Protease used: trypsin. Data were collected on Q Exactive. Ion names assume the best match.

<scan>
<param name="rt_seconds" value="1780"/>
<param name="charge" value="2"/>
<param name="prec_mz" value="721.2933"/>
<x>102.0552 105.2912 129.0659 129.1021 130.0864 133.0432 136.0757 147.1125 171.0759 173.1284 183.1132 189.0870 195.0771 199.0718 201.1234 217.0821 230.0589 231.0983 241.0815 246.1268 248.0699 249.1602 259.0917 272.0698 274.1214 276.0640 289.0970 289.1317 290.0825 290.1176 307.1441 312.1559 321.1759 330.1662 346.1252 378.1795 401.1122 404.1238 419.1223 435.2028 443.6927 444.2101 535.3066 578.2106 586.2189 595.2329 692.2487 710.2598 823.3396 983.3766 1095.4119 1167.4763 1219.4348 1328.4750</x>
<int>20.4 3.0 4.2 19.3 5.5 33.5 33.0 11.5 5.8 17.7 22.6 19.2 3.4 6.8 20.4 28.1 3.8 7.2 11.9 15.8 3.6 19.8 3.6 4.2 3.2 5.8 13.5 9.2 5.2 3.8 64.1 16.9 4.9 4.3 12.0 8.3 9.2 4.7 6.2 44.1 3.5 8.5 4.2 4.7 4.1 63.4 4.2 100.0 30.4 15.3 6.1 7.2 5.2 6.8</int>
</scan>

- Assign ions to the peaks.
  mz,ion
147.1125,y1
307.1441,y2
378.1795,y3
435.2028,y4
595.2329,y5
710.2598,y6
823.3396,y7
983.3766,y8
201.1234,b2
330.1662,b3
129.1021,y1-H2O
130.0864,y1-NH3
289.1317,y2-H2O
290.1176,y2-NH3
578.2106,y5-NH3
183.1132,b2-H2O
312.1559,b3-H2O
173.1284,a2
129.0659,int(GA)
189.0870,int(SE-CO)
199.0718,int(SE-H2O)
217.0821,int(SE)
231.0983,int(EE-CO)
241.0815,int(EE-H2O)
246.1268,int(C[+57.0215]I-CO)
248.0699,int(N[+0.9840]C[+57.0215]-CO)
259.0917,int(EE)
272.0698,int(EC[+57.0215]-H2O)
274.1214,int(C[+57.0215]I)
276.0640,int(N[+0.9840]C[+57.0215])
289.0970,int(C[+57.0215]GA)
290.0825,int(EC[+57.0215])
346.1252,int(SEE)
401.1122,int(EEC[+57.0215]-H2O)
404.1238,int(N[+0.9840]C[+57.0215]GA)
419.1223,int(EEC[+57.0215])
102.0552,imm. E
133.0432,imm. C(cam)

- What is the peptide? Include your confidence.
    ISEEC[+57.0215]IN[+0.9840]C[+57.0215]GAC[+57.0215]K: very strong

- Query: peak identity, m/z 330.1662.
  That's b3 at m/z 330.1662, in other words the first 3 residues (ISE), charge 1+.

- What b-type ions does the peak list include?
  b2 and b3.

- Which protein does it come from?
  4Fe-4S dicluster domain-containing protein (FUT82_07615, A0A0B7GVS3, Treponema phagedenis), residues 5 to 16.

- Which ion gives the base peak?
  The peak at m/z 710.2598 belongs to y6, i.e. the last 6 residues (NCGACK), charge 1+.